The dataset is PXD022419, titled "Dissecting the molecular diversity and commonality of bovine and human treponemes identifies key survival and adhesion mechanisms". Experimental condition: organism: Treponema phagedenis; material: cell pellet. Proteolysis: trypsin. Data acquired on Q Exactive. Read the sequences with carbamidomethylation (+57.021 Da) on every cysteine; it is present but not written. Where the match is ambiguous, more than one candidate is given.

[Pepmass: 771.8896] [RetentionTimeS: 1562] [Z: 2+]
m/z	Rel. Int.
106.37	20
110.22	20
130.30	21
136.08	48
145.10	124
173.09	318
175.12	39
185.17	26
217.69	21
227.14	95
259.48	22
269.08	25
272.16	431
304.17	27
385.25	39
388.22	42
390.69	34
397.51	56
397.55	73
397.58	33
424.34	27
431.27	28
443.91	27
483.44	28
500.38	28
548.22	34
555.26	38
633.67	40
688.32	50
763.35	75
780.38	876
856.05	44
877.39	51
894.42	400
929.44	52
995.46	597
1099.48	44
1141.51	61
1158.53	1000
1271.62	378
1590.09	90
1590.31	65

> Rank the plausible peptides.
{"TAVLYTNPQNHER": 0.99}

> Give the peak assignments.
{"immonium Y": 136.08, "a2": 145.10, "b2": 173.09, "y1": 175.12, "b3": 272.16, "y2": 304.17, "b4": 385.25, "y6²⁺": 390.69, "y4": 555.26, "y6-NH3": 763.35, "y6": 780.38, "y7-NH3": 877.39, "y7": 894.42, "y8": 995.46, "y9-NH3": 1141.51, "y9": 1158.53, "y10": 1271.62}